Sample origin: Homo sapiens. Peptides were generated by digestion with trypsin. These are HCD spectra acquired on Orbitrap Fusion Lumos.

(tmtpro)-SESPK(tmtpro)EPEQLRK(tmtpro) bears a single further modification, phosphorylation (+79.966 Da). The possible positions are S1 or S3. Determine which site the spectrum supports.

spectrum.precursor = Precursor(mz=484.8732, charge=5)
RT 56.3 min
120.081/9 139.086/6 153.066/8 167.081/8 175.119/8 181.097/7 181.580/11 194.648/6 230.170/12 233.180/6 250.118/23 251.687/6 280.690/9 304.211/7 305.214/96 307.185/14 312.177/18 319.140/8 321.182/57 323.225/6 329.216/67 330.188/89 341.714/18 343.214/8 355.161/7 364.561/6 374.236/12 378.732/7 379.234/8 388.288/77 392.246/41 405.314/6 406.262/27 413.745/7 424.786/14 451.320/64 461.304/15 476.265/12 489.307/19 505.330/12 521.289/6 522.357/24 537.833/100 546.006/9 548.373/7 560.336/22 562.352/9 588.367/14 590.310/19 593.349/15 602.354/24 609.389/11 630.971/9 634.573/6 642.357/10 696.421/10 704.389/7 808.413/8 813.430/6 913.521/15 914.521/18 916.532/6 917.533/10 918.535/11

The observation of b(1) at 392.246 and b(2) at 521.289 is consistent with S3 and inconsistent with S1. The site is S3, and the peptide is written (tmtpro)-SES(ph)PK(tmtpro)EPEQLRK(tmtpro).

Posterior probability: 0.99
Annotated peaks: 537.83: y(6) 2+ | 305.21: whole tag | 451.32: y(1) | 392.25: b(1) | 602.35: y(7) 2+ | 560.34: b(5)-H3PO4 2+ | 590.31: b(3)-H3PO4 | 489.31: y(5) 2+ | 593.35: y(7)-H2O 2+ | 424.79: y(4) 2+ | 546.01: y(8) 3+ | 304.21: y(2) 2+ | 355.16: internal PEQ | 521.29: b(2)